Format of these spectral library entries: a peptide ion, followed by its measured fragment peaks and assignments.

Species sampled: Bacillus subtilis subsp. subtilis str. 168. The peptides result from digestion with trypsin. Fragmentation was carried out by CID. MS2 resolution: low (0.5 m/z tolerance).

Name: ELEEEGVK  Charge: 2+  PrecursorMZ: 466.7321
147.1 [17.3] = y1
197.1 [12.0]
225.1 [20.5] = b2-18
241.0 [11.5]
243.1 [4.4] = b2
246.1 [6.1] = y2
259.1 [13.8]
303.2 [46.6] = y3
326.2 [6.7]
336.6 [14.4]
343.2 [4.1]
345.7 [21.2] = y6(2+)
354.1 [35.3] = b3-18
372.3 [3.8]
388.1 [5.7]
389.0 [5.5]
409.0 [6.1]
412.9 [4.0]
414.3 [5.2] = y4-18
418.8 [17.5]
421.8 [4.6]
428.5 [7.1]
431.5 [6.6]
432.2 [57.8] = y4
434.8 [8.4]
435.8 [4.8]
438.1 [3.8]
439.1 [5.2]
439.8 [12.0]
443.9 [11.1]
444.8 [10.7]
445.6 [7.8]
448.0 [17.6]
448.8 [47.4]
450.1 [4.3]
451.2 [10.6]
452.3 [4.1]
454.1 [15.0]
454.9 [10.8]
457.0 [30.8]
457.8 [100.0] = precursor-18(2+)
458.8 [4.6]
459.9 [13.5]
483.2 [18.7] = b4-18
507.6 [4.5]
511.5 [4.9]
543.3 [13.7] = y5-18
561.3 [67.2] = y5
562.5 [9.0]
568.1 [4.4]
577.0 [12.0]
596.6 [4.8]
612.3 [21.1] = b5-18
654.3 [5.4]
669.3 [15.1] = b6-18
672.3 [11.0] = y6-18
690.4 [31.1] = y6
704.4 [4.2]
718.5 [6.2]
733.5 [6.1]
740.3 [4.5]
744.4 [4.2]
750.4 [6.2]
768.3 [49.6] = b7-18
ID confidence: almost certain